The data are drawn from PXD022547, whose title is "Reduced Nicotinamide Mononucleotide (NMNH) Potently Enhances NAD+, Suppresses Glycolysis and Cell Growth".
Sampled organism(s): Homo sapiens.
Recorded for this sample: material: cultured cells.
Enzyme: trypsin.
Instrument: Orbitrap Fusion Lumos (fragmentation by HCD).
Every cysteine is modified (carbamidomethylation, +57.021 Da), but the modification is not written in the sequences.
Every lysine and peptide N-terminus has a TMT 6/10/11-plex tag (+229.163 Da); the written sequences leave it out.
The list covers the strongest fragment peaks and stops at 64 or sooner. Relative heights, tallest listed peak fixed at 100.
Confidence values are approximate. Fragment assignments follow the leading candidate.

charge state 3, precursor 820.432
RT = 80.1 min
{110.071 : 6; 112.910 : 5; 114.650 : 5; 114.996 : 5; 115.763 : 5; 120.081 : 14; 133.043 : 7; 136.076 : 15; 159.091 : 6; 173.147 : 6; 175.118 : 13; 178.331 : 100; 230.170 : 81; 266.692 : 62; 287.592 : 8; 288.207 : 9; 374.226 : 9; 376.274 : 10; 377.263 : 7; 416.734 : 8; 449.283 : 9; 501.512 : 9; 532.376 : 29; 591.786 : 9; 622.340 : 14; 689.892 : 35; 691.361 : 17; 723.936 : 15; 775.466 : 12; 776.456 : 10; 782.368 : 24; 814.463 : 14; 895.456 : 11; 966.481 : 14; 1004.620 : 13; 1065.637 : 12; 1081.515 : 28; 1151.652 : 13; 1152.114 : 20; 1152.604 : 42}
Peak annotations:
* 175.12 = y1 +R
* 532.38 = y2 +K
* 266.69 = y2^2+
* 1004.62 = y6
* 689.89 = y9^2+ +TCL
* 374.23 = b2 +SG
* 622.34 = b4 +TF
* 782.37 = b5 +C
* 895.46 = b6 +L
* 966.48 = b7 +A
* 1081.52 = b8 +D
* 120.08 = Imm-F
* 133.04 = Imm-C(cam)
* 230.17 = whole tag
Top hit: SGTFCLADTCLLLMDKR
Assignment confidence: very strong
Formula: C100[13C]8H181N25[15N]2O31S3 | Theoretical neutral mass: 2458.2788 Da | Intensity explained: 48% | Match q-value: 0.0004 | Precursor neutral mass: 2458.274 Da | Residues the ladder does not order: S1-G2, T3-F4, T9-L11, L12-D15